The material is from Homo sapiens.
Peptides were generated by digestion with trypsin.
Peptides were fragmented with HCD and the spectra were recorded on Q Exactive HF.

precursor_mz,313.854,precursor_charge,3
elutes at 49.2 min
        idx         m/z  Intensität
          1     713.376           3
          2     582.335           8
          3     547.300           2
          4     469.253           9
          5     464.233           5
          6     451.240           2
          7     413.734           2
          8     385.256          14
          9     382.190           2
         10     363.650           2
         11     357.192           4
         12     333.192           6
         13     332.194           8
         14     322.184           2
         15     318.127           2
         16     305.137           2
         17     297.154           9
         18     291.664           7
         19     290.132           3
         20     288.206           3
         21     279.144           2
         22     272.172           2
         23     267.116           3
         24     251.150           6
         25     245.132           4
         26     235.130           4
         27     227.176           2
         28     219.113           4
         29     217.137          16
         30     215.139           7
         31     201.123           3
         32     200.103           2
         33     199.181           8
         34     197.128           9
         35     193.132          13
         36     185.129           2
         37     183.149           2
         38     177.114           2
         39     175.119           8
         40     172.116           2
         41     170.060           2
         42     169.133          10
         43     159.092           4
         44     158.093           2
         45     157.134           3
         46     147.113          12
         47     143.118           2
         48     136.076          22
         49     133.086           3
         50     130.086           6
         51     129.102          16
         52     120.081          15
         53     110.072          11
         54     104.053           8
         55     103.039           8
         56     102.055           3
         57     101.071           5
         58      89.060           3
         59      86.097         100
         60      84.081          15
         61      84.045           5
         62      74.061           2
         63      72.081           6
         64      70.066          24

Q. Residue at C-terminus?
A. K = lysine.

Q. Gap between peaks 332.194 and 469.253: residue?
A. The gap is 137.059, which matches histidine (H), residue mass 137.059.

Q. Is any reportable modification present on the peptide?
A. Modifications to report: none.

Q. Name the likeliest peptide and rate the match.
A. LLMLHGQK (99%)

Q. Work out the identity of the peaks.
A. 74.061 y1++ | 84.045 imm Q-NH3 | 84.081 imm K-NH3 | 86.097 imm L/I | 101.071 imm Q | 104.053 imm M | 110.072 imm H | 129.102 y1-H2O | 130.086 y1-NH3 | 147.113 y1 | 199.181 a2 | 217.137 int LM-CO | 227.176 b2 | 235.130 y4++ | 245.132 int LM | 251.150 int LH | 332.194 y3 | 333.192 b6++ | 357.192 y6++ | 382.190 int MLH | 413.734 y7++ | 451.240 y4-H2O | 469.253 y4 | 582.335 y5 | 713.376 y6

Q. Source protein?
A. Periodic tryptophan protein 2 homolog (PWP2, Q15269), residues 826 to 833.

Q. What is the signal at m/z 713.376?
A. That's y6 at m/z 713.376, in other words the last 6 residues (MLHGQK), charge 1+.